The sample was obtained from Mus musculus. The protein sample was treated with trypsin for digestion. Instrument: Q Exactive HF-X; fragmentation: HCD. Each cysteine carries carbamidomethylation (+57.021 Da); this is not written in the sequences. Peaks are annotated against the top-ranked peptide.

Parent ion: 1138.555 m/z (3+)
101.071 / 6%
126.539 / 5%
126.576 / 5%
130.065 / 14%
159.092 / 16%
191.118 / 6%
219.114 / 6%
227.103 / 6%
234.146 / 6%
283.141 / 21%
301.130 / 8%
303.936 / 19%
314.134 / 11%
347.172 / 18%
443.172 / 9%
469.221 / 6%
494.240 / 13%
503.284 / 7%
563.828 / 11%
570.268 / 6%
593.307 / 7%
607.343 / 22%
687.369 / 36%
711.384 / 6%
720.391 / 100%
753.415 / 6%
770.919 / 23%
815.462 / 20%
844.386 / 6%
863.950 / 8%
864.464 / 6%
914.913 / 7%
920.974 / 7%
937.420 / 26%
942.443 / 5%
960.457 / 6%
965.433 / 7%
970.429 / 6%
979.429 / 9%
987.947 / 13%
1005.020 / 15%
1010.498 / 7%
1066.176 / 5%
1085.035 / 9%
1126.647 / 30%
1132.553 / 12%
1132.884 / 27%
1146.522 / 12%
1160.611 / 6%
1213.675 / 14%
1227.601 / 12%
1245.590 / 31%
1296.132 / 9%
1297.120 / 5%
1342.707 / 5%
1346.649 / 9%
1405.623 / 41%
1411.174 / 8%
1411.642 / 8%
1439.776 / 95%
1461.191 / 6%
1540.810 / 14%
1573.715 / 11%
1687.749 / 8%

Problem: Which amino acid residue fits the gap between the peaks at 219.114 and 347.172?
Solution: The two peaks differ by 128.058; this matches glutamine (Q), residue mass 128.059.

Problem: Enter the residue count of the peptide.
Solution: The peptide has 31 residues.

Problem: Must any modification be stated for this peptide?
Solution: Negative.

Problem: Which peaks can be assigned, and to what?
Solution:
- 234.146: y2
- 503.284: y5
- 687.369: y7
- 815.462: y8
- 1126.647: y11
- 563.828: y11(2+)
- 1213.675: y12
- 607.343: y12(2+)
- 1342.707: y13
- 1439.776: y14
- 720.391: y14(2+)
- 1540.810: y15
- 770.919: y15(2+)
- 863.950: y16(2+)
- 920.974: y17(2+)
- 1005.020: y19(2+)
- 1085.035: y20(2+)
- 1227.601: y23(2+)
- 1296.132: y24(2+)
- 1346.649: y25(2+)
- 1411.174: y26(2+)
- 219.114: b2
- 347.172: b3
- 494.240: b4
- 593.307: b5
- 960.457: b8
- 1146.522: b10
- 1245.590: b11
- 1405.623: b12
- 1573.715: b14
- 1687.749: b15
- 844.386: b15(2+)
- 937.420: b16(2+)
- 987.947: b17(2+)
- 711.384: y14-H2O(2+)
- 942.443: b8-H2O
- 979.429: b17-NH3(2+)
- 191.118: a2
- 1132.553: precursor-H2O(3+)
- 1132.884: precursor-NH3(3+)
- 227.103: internal PE
- 283.141: internal PAN
- 301.130: internal NW
- 314.134: internal PES
- 443.172: internal CPAN
- 469.221: internal PANW
- 570.268: internal PANWT
- 101.071: immonium Q
- 159.092: immonium W

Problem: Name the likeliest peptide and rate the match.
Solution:
#1 AFQFVETHGEVCPANWTPESPTIKPSPTASK 99%

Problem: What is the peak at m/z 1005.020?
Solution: At m/z 1005.020 the ion is y19(2+), which denotes the last 19 residues (PANWTPESPTIKPSPTASK), charge 2+.

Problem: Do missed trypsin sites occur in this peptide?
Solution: There are none.